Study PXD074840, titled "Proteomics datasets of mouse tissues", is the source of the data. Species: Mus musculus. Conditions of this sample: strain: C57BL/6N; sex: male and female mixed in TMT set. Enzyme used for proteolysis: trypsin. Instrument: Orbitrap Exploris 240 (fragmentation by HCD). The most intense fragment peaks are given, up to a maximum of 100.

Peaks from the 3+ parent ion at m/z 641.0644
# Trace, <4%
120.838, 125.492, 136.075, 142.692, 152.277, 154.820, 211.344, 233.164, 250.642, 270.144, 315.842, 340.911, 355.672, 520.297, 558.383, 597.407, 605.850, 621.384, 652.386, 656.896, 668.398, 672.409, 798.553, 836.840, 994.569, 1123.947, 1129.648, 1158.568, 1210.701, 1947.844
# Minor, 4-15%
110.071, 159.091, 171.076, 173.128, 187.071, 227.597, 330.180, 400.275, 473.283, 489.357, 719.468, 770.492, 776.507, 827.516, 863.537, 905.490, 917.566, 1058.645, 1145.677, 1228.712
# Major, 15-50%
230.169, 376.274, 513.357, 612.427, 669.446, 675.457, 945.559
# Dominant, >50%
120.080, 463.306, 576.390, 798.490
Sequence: [TMT6plex]-GLLVGEFLSTVLSK[TMT6plex]
Est. probability: 99%
Runners-up: n/a
Elemental formula: C84[13C]8H155N17[15N]2O24; Theoretical neutral mass: 1920.1701 Da; Error: +0.6 ppm; Cleavages seen: 12 of 13; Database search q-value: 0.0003; Neutral mass: 1920.171 Da; Residues whose order the peaks leave open: G1-L2
Ions assigned: imm. F 120.080, internal GE 187.071, cleaved tag 230.169, y1 376.274, b2 400.275, y2 463.306, b3 513.357, y3-18 558.383, y3 576.390, b4 612.427, b5 669.446, y4 675.457, a6 770.492, y5 776.507, b6 798.490, y6 863.537, a7 917.566, b7 945.559, b8 1058.645, b9 1145.677, b10-18 1228.712